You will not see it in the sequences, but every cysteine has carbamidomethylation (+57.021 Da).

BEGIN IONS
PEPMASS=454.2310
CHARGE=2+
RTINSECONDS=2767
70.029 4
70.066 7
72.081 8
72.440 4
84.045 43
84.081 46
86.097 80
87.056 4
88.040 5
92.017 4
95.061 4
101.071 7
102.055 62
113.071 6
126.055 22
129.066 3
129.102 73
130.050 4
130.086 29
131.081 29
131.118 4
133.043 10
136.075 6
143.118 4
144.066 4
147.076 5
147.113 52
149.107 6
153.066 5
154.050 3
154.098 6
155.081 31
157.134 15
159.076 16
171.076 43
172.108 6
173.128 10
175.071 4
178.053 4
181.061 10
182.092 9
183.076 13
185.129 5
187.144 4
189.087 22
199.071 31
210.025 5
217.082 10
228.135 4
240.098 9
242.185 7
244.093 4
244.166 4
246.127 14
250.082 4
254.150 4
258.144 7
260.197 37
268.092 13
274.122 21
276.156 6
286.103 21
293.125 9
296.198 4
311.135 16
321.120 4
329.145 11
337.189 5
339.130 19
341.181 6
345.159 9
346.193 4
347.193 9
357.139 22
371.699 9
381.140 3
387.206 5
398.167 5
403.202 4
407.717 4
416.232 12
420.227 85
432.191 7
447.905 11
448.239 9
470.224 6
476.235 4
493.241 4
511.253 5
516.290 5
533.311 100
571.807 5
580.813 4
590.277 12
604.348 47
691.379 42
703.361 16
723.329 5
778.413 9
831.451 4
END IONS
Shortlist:
1) ESSALCLK [very strong, 99%]
Share of listed intensity explained: 66% | Protein: LD30155p (lost, Q9VN21) | Location: 115-122 | Protein's organism: Drosophila melanogaster | Residues the ladder does not order: none
Fragment annotation: 147.11: y1 | 260.20: y2 | 420.23: y3 | 533.31: y4 | 604.35: y5 | 691.38: y6 | 346.19: y6^2 | 778.41: y7 | 217.08: b2 | 129.10: y1-H2O | 130.09: y1-NH3 | 242.19: y2-H2O | 403.20: y3-NH3 | 516.29: y4-NH3 | 337.19: y6-H2O^2 | 199.07: b2-H2O | 286.10: b3-H2O | 357.14: b4-H2O | 470.22: b5-H2O | 102.06: a1 | 189.09: a2 | 131.08: internal-SA-CO | 147.08: internal-SS-CO | 157.13: internal-AL-CO | 159.08: internal-SA | 175.07: internal-SS | 185.13: internal-AL | 246.13: internal-LC-CO | 274.12: internal-LC | 345.16: internal-ALC | 387.21: internal-LCL | 432.19: internal-SALC | 84.05: imm E-H2O | 84.08: imm K-NH3 | 86.10: imm L/I | 133.04: imm C(cam)

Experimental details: In terms of species, the sample is from Drosophila melanogaster. Conditions of this sample: material: whole adult flies; extract: anti-GFP immunoprecipitate. Enzyme used for proteolysis: trypsin. Measurements were performed with Q Exactive as the instrument.